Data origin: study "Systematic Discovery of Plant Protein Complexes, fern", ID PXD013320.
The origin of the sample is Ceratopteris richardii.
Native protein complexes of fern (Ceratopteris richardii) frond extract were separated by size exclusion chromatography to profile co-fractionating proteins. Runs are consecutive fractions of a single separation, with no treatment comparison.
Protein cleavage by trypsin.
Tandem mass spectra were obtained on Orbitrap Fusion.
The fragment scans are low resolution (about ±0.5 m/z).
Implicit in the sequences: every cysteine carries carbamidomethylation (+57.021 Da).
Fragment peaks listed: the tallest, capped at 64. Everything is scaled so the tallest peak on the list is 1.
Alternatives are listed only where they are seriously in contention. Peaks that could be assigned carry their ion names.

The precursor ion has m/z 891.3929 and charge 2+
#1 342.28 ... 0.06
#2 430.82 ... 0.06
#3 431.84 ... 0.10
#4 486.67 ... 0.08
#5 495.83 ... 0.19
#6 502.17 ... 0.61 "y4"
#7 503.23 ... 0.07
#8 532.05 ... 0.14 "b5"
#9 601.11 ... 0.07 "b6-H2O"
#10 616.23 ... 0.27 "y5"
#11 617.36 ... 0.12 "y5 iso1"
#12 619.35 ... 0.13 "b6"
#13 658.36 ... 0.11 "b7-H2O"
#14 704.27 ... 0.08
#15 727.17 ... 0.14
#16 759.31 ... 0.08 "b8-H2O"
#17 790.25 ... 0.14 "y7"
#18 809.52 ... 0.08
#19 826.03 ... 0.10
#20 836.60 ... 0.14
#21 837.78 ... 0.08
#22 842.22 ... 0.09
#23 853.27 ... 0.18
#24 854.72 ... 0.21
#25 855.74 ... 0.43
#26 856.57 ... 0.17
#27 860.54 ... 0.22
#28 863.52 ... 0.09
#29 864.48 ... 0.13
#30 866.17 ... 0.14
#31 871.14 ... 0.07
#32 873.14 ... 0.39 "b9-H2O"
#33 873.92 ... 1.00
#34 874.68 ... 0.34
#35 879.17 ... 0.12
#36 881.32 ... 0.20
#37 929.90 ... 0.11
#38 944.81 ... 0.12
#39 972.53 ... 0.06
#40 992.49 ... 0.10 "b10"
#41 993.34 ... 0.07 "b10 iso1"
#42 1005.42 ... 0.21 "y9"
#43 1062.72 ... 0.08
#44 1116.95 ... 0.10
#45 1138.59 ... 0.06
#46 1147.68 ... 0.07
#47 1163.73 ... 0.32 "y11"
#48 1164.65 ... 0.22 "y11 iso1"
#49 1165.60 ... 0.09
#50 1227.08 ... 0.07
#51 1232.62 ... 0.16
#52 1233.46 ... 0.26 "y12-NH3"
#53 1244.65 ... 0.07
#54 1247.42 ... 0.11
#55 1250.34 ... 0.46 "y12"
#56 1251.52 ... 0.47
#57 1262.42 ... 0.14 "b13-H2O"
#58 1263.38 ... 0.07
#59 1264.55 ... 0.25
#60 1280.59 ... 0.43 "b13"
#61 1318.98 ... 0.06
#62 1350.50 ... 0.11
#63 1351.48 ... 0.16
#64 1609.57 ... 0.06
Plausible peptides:
1) SSEEVSGTNTSSNPTER, 90%
Chemical formula: C68H112N22O34; Monoisotopic mass: 1780.7711 Da; Precursor mass error: +0.1 ppm; Intensity explained: 39%; Cleavages seen: 6 of 16; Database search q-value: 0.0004; Protein's organism: Ceratopteris richardii; Neutral mass: 1780.771 Da